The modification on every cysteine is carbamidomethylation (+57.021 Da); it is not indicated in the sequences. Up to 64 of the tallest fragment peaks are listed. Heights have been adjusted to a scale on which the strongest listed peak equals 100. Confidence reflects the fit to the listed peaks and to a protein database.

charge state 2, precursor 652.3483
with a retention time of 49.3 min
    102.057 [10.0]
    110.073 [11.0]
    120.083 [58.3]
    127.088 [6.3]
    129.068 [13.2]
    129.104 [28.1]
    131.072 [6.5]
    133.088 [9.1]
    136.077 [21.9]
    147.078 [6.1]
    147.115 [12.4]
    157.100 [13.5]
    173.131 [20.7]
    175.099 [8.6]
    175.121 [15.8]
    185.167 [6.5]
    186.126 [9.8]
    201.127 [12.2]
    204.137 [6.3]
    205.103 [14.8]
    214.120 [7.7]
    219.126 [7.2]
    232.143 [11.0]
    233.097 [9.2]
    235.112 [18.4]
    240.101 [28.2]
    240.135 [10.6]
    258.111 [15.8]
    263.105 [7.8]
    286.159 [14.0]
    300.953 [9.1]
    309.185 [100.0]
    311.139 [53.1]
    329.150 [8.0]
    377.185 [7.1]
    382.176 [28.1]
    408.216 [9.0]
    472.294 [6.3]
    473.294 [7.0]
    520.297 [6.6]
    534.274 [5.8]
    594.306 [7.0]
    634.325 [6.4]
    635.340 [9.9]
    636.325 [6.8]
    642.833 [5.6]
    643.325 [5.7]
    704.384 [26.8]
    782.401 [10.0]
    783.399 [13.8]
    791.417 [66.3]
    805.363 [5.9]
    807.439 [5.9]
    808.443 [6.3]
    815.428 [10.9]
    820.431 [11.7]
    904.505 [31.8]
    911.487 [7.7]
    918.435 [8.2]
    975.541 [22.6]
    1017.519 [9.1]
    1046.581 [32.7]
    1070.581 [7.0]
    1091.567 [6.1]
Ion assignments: 175.121 = y1, 534.274 = y4, 704.384 = y6, 791.417 = y7, 904.505 = y8, 975.541 = y9, 1046.581 = y10, 258.111 = b2, 329.150 = b3, 240.101 = b2-H2O, 311.139 = b3-H2O, 382.176 = b4-H2O, 102.057 = a1
Suggested sequence: EQAALSGLEMVR [confident, 99%]
Formula: C54H94N16O19S; Calculated mass: 1302.6602 Da; Error: +16.8 ppm; Matched intensity: 35%; Bond coverage: 7 of 11; Organism: Carnobacterium maltaromaticum; Neutral mass: 1302.682 Da; Stretches of unproven order: E1-Q2, G7-L8, E9-V11

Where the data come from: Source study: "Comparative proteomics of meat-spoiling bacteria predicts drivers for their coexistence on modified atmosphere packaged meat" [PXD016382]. Experimental condition: material: bacterial cells; medium: meat simulation medium; time: exponential growth phase. Proteolysis was carried out with trypsin. The instrument in this experiment was Q Exactive HF-X; ions were fragmented by HCD.